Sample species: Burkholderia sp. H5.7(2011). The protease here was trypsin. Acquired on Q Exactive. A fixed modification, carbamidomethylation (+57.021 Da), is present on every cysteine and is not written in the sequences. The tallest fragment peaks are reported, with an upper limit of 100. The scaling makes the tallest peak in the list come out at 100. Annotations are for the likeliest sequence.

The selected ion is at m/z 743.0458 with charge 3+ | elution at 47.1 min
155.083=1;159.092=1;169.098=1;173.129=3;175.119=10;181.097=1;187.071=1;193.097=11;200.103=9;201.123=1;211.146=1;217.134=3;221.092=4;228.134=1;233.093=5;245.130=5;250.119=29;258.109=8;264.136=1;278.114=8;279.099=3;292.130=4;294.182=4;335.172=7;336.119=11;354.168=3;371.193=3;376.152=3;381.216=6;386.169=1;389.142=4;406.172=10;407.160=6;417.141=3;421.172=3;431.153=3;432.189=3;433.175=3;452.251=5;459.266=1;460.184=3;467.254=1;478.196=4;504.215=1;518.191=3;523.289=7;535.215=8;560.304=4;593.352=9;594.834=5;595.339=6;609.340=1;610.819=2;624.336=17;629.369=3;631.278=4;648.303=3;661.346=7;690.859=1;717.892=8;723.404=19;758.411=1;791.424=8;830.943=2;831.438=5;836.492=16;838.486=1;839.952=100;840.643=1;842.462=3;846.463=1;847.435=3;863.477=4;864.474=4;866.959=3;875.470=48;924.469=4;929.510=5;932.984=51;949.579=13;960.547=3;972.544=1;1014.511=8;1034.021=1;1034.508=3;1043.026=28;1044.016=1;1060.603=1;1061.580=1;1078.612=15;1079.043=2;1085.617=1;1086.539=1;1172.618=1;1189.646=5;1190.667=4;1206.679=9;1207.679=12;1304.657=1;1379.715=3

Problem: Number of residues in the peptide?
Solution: Residue count: 20.

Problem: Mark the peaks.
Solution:
175.12  y(1)
593.35  y(4)
864.47  y(7)
610.82  y(10)(2+)
661.35  y(11)(2+)
717.89  y(12)(2+)
791.42  y(13)(2+)
839.95  y(14)(2+)
875.47  y(15)(2+)
932.98  y(16)(2+)
1014.51  y(17)(2+)
1043.03  y(18)(2+)
200.10  b(3)
478.20  b(5)
846.46  y(7)-H2O
847.44  y(7)-NH3
1304.66  y(11)-NH3
830.94  y(14)-H2O(2+)
831.44  y(14)-NH3(2+)
866.96  y(15)-NH3(2+)
924.47  y(16)-NH3(2+)
1034.02  y(18)-H2O(2+)
1034.51  y(18)-NH3(2+)
460.18  b(5)-H2O
169.10  int(AP)
173.13  int(TV-CO)
187.07  int(DA)
193.10  int(GY-CO)
201.12  int(TV)
217.13  int(PF-CO)
221.09  int(GY)
228.13  int(VQ)
245.13  int(PF)
258.11  int(QE)
279.10  int(YD)
292.13  int(AGY)
336.12  int(GYD)
407.16  int(AGYD)

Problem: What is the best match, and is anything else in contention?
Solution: AAGYDAPFLTVQEGVDRYVR (99%)

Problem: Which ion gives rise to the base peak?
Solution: The signal at m/z 839.952 corresponds to y(14)(2+), namely the last 14 residues (PFLTVQEGVDRYVR), charge 2+.

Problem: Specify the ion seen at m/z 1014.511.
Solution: m/z 1014.511 is labelled y(17)(2+), which refers to the last 17 residues (YDAPFLTVQEGVDRYVR), charge 2+.

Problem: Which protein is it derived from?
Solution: ADP-L-glycero-D-manno-heptose-6-epimerase (rfaD, A0AA88Z3B3, Burkholderia cepacia), residues 305 to 324; the same sequence is also encoded elsewhere (other genes: 3).

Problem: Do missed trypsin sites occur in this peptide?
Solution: 1, C-terminal to R17.